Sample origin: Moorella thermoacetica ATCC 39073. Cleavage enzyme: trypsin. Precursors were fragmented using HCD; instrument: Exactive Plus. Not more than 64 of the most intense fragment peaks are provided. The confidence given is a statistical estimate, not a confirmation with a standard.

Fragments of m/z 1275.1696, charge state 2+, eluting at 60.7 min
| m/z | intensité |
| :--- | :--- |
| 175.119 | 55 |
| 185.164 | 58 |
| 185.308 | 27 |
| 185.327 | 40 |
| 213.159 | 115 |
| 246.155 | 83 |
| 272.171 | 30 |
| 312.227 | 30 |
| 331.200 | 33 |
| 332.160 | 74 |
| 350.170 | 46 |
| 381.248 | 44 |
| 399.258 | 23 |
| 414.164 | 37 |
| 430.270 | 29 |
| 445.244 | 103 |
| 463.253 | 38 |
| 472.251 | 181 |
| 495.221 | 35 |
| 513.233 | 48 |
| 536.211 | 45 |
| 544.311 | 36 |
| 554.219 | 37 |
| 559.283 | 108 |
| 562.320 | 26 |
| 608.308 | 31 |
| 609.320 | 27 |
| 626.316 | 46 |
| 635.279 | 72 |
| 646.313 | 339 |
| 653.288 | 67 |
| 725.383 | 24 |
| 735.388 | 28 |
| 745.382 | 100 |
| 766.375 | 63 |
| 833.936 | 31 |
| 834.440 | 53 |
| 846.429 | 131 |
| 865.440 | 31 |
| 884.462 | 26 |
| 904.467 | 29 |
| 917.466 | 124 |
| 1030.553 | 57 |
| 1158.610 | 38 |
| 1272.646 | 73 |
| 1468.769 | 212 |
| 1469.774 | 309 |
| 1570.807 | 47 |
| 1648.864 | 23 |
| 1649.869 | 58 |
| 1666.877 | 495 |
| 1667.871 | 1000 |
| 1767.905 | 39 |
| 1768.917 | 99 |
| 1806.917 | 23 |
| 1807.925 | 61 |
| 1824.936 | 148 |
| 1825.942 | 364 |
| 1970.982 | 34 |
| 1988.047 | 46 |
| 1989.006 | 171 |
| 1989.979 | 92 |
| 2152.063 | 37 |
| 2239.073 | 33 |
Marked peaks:
y1	175.119
y2	246.155
y4	472.251
y5	559.283
y6	646.313
y7	745.382
y8	846.429
y9	917.466
y10	1030.553
y11	1158.610
y12	1272.646
y14	1468.769
y16	1666.877
y16++	833.936
y17	1767.905
y17++	884.462
y18	1824.936
b2	213.159
b3	312.227
b4	399.258
b5	562.320
b6	725.383
y16-H2O	1648.864
y18-H2O	1806.917
y18-NH3	1807.925
y18-NH3++	904.467
y19-NH3	1970.982
b4-H2O	381.248
b5-H2O	544.311
b8-H2O	865.440
a2	185.164
internal VSY-H2O	332.160
internal VSY	350.170
internal SYY	414.164
internal LVSY	463.253
internal VSYY	513.233
y16++ isotope	834.440
y14 isotope	1469.774
Proposed peptides:
1) VLVSYYGTPTPVNQLATVSSPEAR	99%
Modifications: none
Chemical formula: C114H181N29O37
Share of listed intensity explained: 56%
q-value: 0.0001
Source protein: Ribosome-recycling factor (frr, Q2RJP0)
Location: 40-63
Order not shown by the fragments: V1-L2, P9-T10, P11-V12, P21-E22